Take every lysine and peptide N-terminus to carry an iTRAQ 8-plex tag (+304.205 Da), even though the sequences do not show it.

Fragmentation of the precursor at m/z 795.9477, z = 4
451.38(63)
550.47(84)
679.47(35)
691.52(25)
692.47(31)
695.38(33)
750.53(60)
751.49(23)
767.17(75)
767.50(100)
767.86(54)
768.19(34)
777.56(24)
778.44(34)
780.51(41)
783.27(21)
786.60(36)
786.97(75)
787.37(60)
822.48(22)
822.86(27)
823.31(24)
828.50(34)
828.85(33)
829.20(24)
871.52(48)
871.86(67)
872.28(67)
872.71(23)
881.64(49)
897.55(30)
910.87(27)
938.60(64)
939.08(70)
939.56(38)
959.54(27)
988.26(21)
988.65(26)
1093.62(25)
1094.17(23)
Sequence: VETGILRPGMVVTFAPVNITTEVK via the M+1 peak
Estimated confidence: 0.20
Close rivals: VETGILRPGMVVTFAPVN(deam)ITTEVK (confidence 0.15); VETGILR(cit)PGMVVTFAPVNITTEVK (confidence 0.05)
Peak identities for the leading candidate:
- y1 +K, 451.38
- y2 +V, 550.47
- y3 +E, 679.47
- y4 +T, 780.51
- y5 +T, 881.64
- b4, 691.52
- b15²⁺, 938.60
- b18²⁺ +PVN, 1093.62

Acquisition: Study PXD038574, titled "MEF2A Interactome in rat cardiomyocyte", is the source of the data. The sample material stems from Rattus norvegicus. Conditions of this sample: strain: Sprague Dawley; material: primary neonatal cardiomyocytes; treatment: anti-Flag immunoprecipitation; medium: DMEM/F12 with 10% fetal bovine serum; mixed conditions: 3 Flag-MEF2A transfected and 3 non-transfected control IPs. The proteins underwent trypsin digestion. Spectra were acquired by CID fragmentation; the instrument was Orbitrap Fusion. Fragments were measured at unit resolution, so match them within 0.5 m/z.